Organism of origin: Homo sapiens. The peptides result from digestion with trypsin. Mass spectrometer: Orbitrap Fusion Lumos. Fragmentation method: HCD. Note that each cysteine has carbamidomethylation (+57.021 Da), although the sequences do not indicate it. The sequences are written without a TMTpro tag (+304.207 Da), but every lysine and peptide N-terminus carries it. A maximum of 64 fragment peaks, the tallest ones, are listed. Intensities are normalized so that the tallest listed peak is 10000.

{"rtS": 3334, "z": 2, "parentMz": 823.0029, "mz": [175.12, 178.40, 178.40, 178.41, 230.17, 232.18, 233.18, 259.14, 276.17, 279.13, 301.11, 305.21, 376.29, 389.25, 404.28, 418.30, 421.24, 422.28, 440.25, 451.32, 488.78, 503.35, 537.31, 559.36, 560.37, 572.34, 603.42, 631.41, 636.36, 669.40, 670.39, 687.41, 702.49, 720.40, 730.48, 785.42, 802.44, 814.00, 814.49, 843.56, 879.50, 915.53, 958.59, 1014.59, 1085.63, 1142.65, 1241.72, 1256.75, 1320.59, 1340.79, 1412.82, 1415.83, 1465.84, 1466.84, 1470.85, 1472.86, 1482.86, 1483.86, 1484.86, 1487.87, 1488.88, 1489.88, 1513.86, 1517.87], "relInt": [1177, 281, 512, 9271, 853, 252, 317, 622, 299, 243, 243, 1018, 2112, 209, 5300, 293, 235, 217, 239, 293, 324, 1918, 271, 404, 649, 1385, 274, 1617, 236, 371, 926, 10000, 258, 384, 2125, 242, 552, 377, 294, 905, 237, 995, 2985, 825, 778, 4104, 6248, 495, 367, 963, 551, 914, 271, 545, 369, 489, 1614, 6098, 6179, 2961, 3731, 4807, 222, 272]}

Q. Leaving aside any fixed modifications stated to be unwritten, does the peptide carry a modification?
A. No, none.

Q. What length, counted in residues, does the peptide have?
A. Its length is 13 residues.

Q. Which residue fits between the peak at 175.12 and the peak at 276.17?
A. The spacing of 101.05 matches threonine (T), whose residue mass is 101.05.

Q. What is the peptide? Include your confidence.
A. VVGAVIDQGLITR, confident, 99%

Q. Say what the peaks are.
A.
  687.41 y(6)+
  1241.72 y(12)+
  404.28 b(1)+
  1142.65 y(11)+
  958.59 b(7)+
  730.48 b(5)+
  376.29 a(1)+
  503.35 b(2)+
  631.41 b(4)+
  175.12 y(1)+
  305.21 cleaved tag
  915.53 y(8)+
  670.39 y(6)-NH3+
  843.56 b(6)+
  1014.59 y(9)+
  1085.63 y(10)+
  560.37 b(3)+
  259.14 y(2)-NH3+
  802.44 y(7)+
  1256.75 b(10)+
  559.36 y(5)+
  814.00 parent-H2O++
  669.40 y(6)-H2O+
  276.17 y(2)+
  814.49 parent-NH3++
  603.42 a(4)+
  702.49 a(5)+
  301.11 int DQG
  785.42 y(7)-NH3+
  389.25 y(3)+

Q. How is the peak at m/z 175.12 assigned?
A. The signal at m/z 175.12 is annotated y(1)+: the last residue (R), charge 1+.

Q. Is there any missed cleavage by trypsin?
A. No.